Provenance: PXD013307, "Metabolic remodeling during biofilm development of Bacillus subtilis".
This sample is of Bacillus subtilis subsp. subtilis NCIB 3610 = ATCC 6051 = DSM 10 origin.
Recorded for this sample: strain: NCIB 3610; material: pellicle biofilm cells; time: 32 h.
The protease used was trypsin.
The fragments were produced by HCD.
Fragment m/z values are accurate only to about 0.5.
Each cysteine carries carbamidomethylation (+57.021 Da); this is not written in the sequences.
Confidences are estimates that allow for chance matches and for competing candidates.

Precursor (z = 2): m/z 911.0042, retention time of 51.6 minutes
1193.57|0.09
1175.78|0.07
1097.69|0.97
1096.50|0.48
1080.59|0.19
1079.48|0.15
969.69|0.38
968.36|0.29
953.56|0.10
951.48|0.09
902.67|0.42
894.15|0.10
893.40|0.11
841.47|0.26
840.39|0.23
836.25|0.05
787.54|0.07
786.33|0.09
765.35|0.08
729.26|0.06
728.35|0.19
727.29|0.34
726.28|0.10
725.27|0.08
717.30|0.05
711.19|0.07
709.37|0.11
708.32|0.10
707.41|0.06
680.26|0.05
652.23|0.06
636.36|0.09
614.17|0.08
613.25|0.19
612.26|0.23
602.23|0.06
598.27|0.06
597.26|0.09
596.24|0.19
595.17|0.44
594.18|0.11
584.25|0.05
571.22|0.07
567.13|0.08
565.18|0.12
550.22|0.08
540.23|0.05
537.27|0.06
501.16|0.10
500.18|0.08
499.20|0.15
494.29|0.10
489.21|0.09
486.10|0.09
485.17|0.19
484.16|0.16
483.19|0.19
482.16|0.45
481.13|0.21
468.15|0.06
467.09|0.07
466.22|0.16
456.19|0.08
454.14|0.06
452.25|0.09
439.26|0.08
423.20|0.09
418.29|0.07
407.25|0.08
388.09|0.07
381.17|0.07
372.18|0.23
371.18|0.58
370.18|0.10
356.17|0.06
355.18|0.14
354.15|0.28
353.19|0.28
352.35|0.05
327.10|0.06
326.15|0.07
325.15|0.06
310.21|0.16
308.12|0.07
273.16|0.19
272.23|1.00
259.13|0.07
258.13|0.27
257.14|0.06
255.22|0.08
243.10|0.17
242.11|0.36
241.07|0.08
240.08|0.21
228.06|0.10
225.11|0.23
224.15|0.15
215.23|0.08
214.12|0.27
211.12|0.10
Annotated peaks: 272.23 (y2 +PR), 371.18 (y3 +V), 485.17 (y4 +N), 613.25 (y5 +Q), 727.29 (y6 +N), 840.39 (y7 +L), 968.36 (y8 +Q), 1096.50 (y9 +Q), 242.11 (b2 +QL), 499.20 (b4 +EQ), 612.26 (b5 +L), 725.27 (b6 +I), 709.37 (y6-H2O), 951.48 (y8-NH3), 1079.48 (y9-NH3), 224.15 (b2-H2O), 225.11 (b2-NH3), 481.13 (b4-H2O), 482.16 (b4-NH3), 594.18 (b5-H2O), 707.41 (b6-H2O), 708.32 (b6-NH3), 214.12 (a2), 584.25 (a5), 353.19 (y3-H2O or b3-H2O), 354.15 (y3-NH3 or b3-NH3), 595.17 (y5-H2O or b5-NH3), 483.19 (b4-NH3 13C), 614.17 (y5 13C), 728.35 (y6 13C)
Candidate: QLEQLIQQLNQNVPR (prob. 99%)
Mods: none
Elemental formula: C78H133N25O25
Calculated monoisotopic mass: 1819.9904 Da
Error: +1.9 ppm
Bond coverage: 11 of 14
Measured neutral mass: 1819.994 Da
Residues the ladder does not order: Q1-L2, E3-Q4, P14-R15